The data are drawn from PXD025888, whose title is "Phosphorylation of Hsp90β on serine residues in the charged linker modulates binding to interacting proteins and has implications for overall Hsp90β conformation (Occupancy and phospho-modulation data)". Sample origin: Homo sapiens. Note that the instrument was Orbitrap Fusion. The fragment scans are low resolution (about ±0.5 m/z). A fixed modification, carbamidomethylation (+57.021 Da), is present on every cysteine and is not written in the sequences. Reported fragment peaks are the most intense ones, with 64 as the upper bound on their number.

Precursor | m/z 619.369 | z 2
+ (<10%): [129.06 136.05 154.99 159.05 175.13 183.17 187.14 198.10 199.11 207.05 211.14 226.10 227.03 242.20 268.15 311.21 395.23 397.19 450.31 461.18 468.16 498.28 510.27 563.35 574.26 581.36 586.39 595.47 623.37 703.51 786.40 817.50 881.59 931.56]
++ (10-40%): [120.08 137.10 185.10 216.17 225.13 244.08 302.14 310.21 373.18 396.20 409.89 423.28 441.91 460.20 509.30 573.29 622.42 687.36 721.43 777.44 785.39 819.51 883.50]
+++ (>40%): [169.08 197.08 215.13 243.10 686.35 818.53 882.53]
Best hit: ELLPVLISAM(+15.99)K(+8.01)
Confidence in the match: secure
Elemental formula: C50[13C]6H100N10[15N]2O16S
Bonds covered: 9 of 10
From protein: Vinculin (VCL, P18206)
Protein's organism: Homo sapiens
Neutral mass: 1236.723 Da
Fragment ions:
  154.99 y1 +K(+8.01)
  302.14 y2 +M(+15.99)
  373.18 y3 +A
  460.20 y4 +S
  573.29 y5 +I
  686.35 y6 +L
  785.39 y7 +V
  882.53 y8 +P
  441.91 y8++
  498.28 y9++ +L
  243.10 b2 +EL
  137.10 y1-H2O
  225.13 b2-H2O
  215.13 a2
  461.18 y4 isotope
  574.26 y5 isotope
  687.36 y6 isotope
  786.40 y7 isotope
  883.50 y8 isotope